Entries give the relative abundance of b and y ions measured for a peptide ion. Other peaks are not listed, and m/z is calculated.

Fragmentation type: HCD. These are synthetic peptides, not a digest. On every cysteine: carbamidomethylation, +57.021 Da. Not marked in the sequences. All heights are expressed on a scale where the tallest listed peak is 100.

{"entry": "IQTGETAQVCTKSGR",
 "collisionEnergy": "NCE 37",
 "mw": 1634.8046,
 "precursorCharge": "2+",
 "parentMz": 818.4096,
 "x": [242.1499,319.1725,548.3151,708.3458,807.4141,935.4727,1006.5098,1107.5575,1293.6216,1394.6693],
 "I": [89,39,26,41,53,33,43,60,69,100],
 "assignment": ["b2","y3","y5","y6","y7","y8","y9","y10","y12","y13"]}

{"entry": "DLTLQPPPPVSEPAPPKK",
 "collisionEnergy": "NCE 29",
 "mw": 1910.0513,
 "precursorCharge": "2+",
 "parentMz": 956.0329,
 "x": [147.1128,229.1183,330.1660,372.2605,443.2500,469.3133,525.3031,571.3086,573.8295,622.3559,637.4032,668.3614,670.8823,765.4141,766.4457,853.4778,1049.5990,1146.6517,1243.7045,1340.7573,1468.8158],
 "I": [2,14,42,1,11,11,2,7,25,25,9,3,100,1,2,3,4,16,20,66,1],
 "assignment": ["y1","b2","b3","y3","b4","y4","y10++","b5","y11++","y12++","y6","b6","y13++","b7","y7","y8","y10","y11","y12","y13","y14"]}

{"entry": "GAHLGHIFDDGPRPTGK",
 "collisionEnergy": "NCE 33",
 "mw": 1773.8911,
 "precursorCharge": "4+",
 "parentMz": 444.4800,
 "x": [129.0659,147.1128,201.6210,204.1343,266.1248,287.1483,305.1819,328.1979,343.6903,356.7086,363.8490,379.2088,401.5436,402.2347,414.2221,436.2303,447.2299,458.5618,466.2371,471.7356,474.7379,503.9318,524.5953,532.2514,543.6025,545.2698,549.6181,560.7621,573.2892,573.2971,601.8118,609.2885,655.3886,670.3413,686.3733,698.8521,712.4100,755.3940,827.4370,942.4639,1089.5323,1202.6165],
 "I": [8,20,1,16,37,40,5,5,16,100,1,11,2,16,37,18,11,3,11,32,8,12,3,8,4,99,13,3,66,66,14,1,8,2,5,4,22,2,14,17,7,1],
 "assignment": ["b2","y1","y4++","y2","b3","b6++","y3","y6++","b7++","y7++","y10+++","b4","y11+++","y4","y8++","b5","y12+++","b13+++","y13+++","y9++","b9++","y14+++","b15+++","b10++","b16+++","y10++","y15+++","b11++","b6","y16+++","y11++","b12++","y6","y12++","b7","y13++","y7","y14++","y8","y9","y10","y11"]}

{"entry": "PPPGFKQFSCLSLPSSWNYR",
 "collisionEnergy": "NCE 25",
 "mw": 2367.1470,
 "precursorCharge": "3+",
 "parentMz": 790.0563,
 "x": [175.1190,195.1128,338.1823,349.1870,455.2143,496.2554,511.7563,573.7737,624.3504,630.3157,673.8317,725.3365,730.3738,812.3686,899.4774,909.4213,986.5094,1022.5054,1087.5281,1109.5375,1136.0544,1222.6215,1346.6561,1459.7402],
 "I": [4,7,2,1,35,6,7,3,2,5,11,5,16,7,2,100,2,9,3,12,2,2,1,4],
 "assignment": ["y1","b2","y2","b4","y7++","b5","y8++","b10++","b6","b11++","b12++","y5","b13++","y6","b8","y7","b9","y8","y18++","y9","y19++","y10","b12","b13"]}

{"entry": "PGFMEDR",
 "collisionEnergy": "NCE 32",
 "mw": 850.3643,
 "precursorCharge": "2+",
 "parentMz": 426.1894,
 "x": [155.0815,175.1190,290.1459,302.1499,419.1885,433.1904,550.2289,677.2599,697.2974,754.3188],
 "I": [27,25,18,8,9,1,23,1,29,100],
 "assignment": ["b2","y1","y2","b3","y3","b4","y4","b6","y5","y6"]}

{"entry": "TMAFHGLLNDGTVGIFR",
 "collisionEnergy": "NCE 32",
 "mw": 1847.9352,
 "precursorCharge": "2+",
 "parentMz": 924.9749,
 "x": [175.1190,233.0954,304.1326,322.1874,435.2714,451.2010,492.2929,588.2599,591.3613,645.2814,692.4090,699.8781,749.4304,758.3654,764.3848,773.4122,808.9308,864.4574,871.4495,874.4510,978.5003,985.4924,1091.5844,1100.5193,1157.5408,1204.6685,1261.6899,1357.6569,1398.7488,1414.6783,1527.7625,1545.8173,1616.8544],
 "I": [18,36,48,11,2,5,15,23,5,22,3,68,65,19,1,14,11,14,8,2,37,3,40,8,1,21,100,1,24,2,2,4,3],
 "assignment": ["y1","b2","b3","y2","y3","b4","y4","b5","y5","b6","y6","y13++","y7","b7","b15++","y14++","y15++","y8","b8","y16++","y9","b9","y10","b10","b11","y11","y12","b13","y13","b14","b15","y14","y15"]}

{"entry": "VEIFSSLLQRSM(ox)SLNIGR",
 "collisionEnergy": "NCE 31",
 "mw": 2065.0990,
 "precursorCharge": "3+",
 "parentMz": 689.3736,
 "x": [175.1190,229.1183,342.2024,525.2797,589.3090,645.8510,702.3930,745.9090,789.4250,862.9592,919.5013,984.0226],
 "I": [12,100,24,5,14,20,16,39,80,93,73,12],
 "assignment": ["y1","b2","b3","y9++","y10++","y11++","y12++","y13++","y14++","y15++","y16++","y17++"]}

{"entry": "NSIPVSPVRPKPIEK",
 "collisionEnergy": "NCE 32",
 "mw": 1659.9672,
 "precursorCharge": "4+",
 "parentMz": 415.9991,
 "x": [147.1128,202.0822,243.6497,276.1554,315.1663,355.2256,384.2363,389.2395,412.2191,449.6100,483.8084,486.2922,516.3154,532.3348,575.8508,625.3850,673.9114,711.4399,966.6095,1063.6622,1150.6942],
 "I": [19,23,2,13,16,5,2,2,1,35,3,12,1,35,100,48,14,4,1,4,3],
 "assignment": ["y1","b2","y4++","y2","b3","y9+++","y10+++","y3","b4","y12+++","y8++","y4","y14+++","y9++","y10++","y11++","y12++","y6","y8","y9","y10"]}

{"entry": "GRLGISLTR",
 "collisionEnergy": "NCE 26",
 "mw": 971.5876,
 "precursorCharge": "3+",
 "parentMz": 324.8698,
 "x": [175.1190,195.1290,214.1299,238.6450,276.1666,292.6794,327.2139,384.2354,389.2507,476.2827,497.3195,584.3515],
 "I": [21,5,7,7,74,4,4,76,45,100,35,14],
 "assignment": ["y1","y3++","b2","y4++","y2","b6++","b3","b4","y3","y4","b5","b6"]}